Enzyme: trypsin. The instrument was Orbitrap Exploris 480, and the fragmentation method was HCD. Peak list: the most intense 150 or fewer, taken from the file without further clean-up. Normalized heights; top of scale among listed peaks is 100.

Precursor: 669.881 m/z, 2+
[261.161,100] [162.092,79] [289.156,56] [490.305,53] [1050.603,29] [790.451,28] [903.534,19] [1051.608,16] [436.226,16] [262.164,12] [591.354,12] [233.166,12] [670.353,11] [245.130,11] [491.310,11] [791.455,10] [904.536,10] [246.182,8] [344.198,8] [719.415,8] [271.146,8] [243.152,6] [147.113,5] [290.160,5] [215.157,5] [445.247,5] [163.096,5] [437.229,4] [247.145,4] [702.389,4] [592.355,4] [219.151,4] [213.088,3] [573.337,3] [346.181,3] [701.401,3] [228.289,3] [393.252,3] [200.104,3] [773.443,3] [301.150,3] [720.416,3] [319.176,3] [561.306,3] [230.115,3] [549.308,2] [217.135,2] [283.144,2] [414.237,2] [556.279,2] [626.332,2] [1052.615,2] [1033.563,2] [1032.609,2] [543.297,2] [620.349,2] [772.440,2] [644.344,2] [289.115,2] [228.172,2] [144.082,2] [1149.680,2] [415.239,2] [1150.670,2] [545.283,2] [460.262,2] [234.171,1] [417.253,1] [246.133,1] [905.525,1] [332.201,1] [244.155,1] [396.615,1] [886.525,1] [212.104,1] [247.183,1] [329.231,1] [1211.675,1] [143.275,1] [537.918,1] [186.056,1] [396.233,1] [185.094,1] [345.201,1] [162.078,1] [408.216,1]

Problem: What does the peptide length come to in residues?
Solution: Peptide length = 11 residues.

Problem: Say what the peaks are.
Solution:
- 147.113: y1
- 162.092: a1
- 163.096: a1 M+1
- 200.104: AQ internal
- 212.104: QT-H2O internal
- 217.135: PF-CO internal
- 219.151: VF-CO internal
- 228.172: y2-H2O
- 230.115: QT internal
- 245.130: PF internal
- 246.133: PF internal M+1
- 246.182: y2
- 247.145: VF internal
- 247.183: y2 M+1
- 261.161: a2
- 262.164: a2 M+1
- 271.146: b2-H2O
- 283.144: AQT-H2O internal
- 289.156: b2
- 290.160: b2 M+1
- 301.150: AQT internal
- 332.201: FLA internal
- 344.198: PFV internal
- 345.201: PFV internal M+1
- 346.181: TPF internal
- 393.252: y3
- 414.237: LAQT internal
- 436.226: b3
- 437.229: b3 M+1
- 445.247: TPFV internal
- 490.305: y4
- 491.310: y4 M+1
- 549.308: b4
- 573.337: y5-H2O
- 591.354: y5
- 592.355: a5
- 620.349: b5
- 701.401: y6-H2O
- 702.389: y6-NH3
- 719.415: y6
- 720.416: y6 M+1
- 772.440: y7-H2O
- 790.451: y7
- 791.455: y7 M+1
- 903.534: y8
- 904.536: y8 M+1
- 1050.603: y9
- 1051.608: y9 M+1
- 1052.615: y9 M+2
- 1149.680: y10

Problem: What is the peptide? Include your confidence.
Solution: (ac)-FVFLAQTPFVK
Estimated confidence: 0.85